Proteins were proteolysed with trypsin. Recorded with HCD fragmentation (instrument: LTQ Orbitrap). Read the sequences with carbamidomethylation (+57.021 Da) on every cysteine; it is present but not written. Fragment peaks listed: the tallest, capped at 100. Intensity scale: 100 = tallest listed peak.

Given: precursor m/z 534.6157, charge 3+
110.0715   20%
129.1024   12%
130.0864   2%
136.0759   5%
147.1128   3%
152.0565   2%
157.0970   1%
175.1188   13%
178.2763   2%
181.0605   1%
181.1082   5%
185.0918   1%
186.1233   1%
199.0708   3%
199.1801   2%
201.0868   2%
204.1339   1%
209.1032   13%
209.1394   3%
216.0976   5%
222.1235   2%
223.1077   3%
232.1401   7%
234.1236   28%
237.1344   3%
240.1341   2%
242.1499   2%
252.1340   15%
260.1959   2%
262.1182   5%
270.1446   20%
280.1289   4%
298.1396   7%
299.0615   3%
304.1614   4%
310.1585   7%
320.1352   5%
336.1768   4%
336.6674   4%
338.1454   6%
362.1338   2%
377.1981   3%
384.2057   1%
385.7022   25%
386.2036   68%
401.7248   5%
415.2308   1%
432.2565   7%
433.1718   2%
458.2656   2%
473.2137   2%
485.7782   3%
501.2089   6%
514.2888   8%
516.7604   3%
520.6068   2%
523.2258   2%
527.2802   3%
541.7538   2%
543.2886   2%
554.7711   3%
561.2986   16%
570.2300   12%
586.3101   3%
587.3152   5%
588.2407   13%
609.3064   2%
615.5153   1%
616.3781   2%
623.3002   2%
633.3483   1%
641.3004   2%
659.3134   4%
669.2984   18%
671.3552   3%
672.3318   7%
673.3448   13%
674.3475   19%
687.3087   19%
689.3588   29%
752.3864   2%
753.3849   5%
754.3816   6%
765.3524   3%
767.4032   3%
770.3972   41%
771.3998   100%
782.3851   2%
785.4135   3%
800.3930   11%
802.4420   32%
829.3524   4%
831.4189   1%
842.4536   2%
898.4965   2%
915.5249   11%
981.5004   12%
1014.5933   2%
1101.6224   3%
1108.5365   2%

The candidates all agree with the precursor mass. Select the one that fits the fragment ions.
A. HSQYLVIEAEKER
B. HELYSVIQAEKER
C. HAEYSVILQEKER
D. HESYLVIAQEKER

Candidate C. The counts of b and y ions that match are 5 for A, 5 for B, 17 for C and 6 for D.

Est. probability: 99%
Annotation: 386.2036 internal QEK, 802.4420 y6, 689.3588 y5, 110.0715 imm H, 687.3087 b6, 669.2984 b6-H2O, 561.2986 y4, 209.1032 b2, 588.2407 b5, 175.1188 y1, 570.2300 b5-H2O, 800.3930 b7, 915.5249 y7, 672.3318 y5-NH3, 432.2565 y3, 501.2089 b4, 338.1454 b3, 136.0759 imm Y, 181.1082 a2, 320.1352 b3-H2O, 401.7248 y6++, 336.6674 y5-NH3++, 659.3134 a6, 336.1768 y5-H2O++, 304.1614 y2, 785.4135 y6-NH3, 1101.6224 y9, 458.2656 y7++, 473.2137 a4, 543.2886 y4-H2O, 1014.5933 y8, 898.4965 y7-NH3, 782.3851 b7-H2O, 415.2308 y3-NH3